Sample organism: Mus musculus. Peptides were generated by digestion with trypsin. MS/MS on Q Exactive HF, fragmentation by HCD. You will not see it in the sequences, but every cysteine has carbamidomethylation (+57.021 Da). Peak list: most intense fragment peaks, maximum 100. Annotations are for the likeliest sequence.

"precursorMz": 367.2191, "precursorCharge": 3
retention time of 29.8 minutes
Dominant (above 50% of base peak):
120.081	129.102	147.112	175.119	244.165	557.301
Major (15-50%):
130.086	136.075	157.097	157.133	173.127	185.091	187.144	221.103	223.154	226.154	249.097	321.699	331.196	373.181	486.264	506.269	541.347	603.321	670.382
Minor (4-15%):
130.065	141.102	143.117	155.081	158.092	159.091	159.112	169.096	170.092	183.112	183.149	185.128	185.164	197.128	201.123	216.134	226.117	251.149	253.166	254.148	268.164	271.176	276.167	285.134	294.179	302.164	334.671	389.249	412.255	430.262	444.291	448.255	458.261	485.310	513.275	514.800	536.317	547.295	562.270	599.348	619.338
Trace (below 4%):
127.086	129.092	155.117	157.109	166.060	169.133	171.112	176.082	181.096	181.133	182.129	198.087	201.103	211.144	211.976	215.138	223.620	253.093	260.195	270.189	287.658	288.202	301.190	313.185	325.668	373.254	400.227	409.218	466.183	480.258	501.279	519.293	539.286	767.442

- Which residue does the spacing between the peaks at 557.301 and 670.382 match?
  Taking the difference yields 113.081, in agreement with leucine or isoleucine (L/I), residue mass 113.084.

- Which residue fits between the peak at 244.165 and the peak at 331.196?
  Observed 87.031, residue mass 87.032, matched to serine (S).

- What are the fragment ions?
  y1-H2O (129.102), y1-NH3 (130.086), y1 (147.112), y3-H2O^2 (157.097), a2 (157.133), b2 (185.128), y2-H2O (226.154), y2 (244.165), y3-H2O (313.185), y3 (331.196), RTD internal (373.181), y4-H2O (412.255), y4 (430.262), y8^2 (458.261), LRTD internal (486.264), y9^2 (514.800), b5-H2O (539.286), b5 (557.301), b6 (670.382)

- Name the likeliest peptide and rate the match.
  - ALRTDLVSPK (confidence 0.99)

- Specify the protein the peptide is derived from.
  Sphingomyelin phosphodiesterase 4 (Smpd4, Q6ZPR5), residues 451 to 460.

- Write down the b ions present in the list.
  b2, b5 and b6.

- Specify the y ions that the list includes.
  y1, y2, y3, y4, y8 and y9.

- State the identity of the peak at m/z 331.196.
  m/z 331.196 corresponds to y3, i.e. the last 3 residues (SPK), charge 1+.